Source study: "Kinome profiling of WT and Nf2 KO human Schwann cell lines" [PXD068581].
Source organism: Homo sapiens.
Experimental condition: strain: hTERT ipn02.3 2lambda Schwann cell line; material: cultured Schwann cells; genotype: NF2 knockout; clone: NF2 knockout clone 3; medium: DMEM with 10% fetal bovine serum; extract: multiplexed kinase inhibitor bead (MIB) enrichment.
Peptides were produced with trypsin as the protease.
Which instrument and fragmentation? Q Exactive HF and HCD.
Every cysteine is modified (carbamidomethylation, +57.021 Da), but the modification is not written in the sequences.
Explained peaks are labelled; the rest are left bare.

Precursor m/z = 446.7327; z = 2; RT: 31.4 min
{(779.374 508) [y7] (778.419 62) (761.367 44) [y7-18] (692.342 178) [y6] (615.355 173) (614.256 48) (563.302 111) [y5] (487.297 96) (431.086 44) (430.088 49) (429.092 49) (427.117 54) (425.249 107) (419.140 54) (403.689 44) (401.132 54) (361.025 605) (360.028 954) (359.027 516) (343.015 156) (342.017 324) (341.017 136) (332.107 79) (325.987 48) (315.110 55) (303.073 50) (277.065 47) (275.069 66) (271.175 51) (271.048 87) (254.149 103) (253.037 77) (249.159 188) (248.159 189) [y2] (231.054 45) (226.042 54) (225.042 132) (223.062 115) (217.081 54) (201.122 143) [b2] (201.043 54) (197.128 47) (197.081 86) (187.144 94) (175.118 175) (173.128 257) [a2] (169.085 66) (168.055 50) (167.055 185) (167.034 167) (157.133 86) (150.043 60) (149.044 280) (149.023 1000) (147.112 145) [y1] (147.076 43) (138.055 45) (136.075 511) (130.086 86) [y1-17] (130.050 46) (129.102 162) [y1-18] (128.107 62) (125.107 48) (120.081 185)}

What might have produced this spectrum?
- LSEDSLTK | 0.99